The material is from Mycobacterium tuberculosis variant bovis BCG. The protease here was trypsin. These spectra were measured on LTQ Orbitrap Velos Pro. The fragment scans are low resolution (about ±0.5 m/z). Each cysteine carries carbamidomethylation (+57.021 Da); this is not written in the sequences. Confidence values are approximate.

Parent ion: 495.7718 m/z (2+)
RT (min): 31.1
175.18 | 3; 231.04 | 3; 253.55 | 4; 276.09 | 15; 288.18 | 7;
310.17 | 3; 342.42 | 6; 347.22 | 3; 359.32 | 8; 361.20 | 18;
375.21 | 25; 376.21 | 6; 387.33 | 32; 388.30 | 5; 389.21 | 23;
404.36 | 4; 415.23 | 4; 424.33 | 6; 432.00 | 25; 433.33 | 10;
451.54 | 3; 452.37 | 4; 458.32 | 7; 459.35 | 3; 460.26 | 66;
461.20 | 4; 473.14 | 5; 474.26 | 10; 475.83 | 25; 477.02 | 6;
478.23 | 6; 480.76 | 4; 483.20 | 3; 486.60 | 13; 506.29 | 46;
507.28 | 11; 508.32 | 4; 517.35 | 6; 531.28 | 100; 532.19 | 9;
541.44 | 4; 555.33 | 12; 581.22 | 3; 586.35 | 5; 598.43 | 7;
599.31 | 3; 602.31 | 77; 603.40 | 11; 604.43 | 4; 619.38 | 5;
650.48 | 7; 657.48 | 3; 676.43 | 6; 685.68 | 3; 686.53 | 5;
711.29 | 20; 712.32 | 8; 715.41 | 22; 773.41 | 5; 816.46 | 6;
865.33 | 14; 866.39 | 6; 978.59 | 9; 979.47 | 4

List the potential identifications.
AGFLAGDALR, probability 99%

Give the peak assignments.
{"175.18": "y_1", "288.18": "y_2", "359.32": "y_3", "474.26": "y_4", "531.28": "y_5", "602.31": "y_6", "715.41": "y_7", "432.00": "y_8++", "276.09": "b_3", "389.21": "b_4", "460.26": "b_5", "517.35": "b_6", "816.46": "b_9", "361.20": "a_4", "486.60": "precursor-H2O++", "461.20": "b_5 iso1", "532.19": "y_5 iso1", "603.40": "y_6 iso1"}

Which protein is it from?
Glycerol-3-phosphate dehydrogenase 1 (glpD1, P9WN81), residues 129 to 138.